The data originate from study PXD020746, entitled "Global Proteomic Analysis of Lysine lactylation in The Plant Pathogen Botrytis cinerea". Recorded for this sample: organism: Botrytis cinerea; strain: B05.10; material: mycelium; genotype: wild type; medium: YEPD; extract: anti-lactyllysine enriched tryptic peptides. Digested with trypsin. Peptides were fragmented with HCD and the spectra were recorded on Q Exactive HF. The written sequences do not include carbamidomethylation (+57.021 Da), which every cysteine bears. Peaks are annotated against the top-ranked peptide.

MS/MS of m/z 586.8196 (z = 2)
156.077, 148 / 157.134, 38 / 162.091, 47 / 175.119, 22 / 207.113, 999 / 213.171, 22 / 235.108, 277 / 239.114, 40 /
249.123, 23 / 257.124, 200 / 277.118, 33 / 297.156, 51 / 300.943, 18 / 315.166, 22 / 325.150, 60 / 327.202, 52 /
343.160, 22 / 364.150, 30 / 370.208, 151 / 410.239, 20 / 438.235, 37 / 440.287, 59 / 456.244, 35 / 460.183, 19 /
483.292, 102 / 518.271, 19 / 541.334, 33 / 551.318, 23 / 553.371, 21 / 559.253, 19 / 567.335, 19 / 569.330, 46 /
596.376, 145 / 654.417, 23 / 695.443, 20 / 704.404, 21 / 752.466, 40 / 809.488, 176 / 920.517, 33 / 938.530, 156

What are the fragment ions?
mz,ion
156.077,y1
207.113,a2
235.108,b2
239.114,y2-H2O
249.123,internal FE-CO
257.124,y2
277.118,internal FE
327.202,internal GGVI
343.160,internal EGGV
364.150,b3
370.208,y3
460.183,b5-H2O
483.292,y4
559.253,b6-H2O
596.376,y5
695.443,y6
752.466,y7
809.488,y8
920.517,y9-H2O
938.530,y9

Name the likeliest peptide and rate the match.
SFEGGVIIITH, very strong

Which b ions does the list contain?
b2 and b3.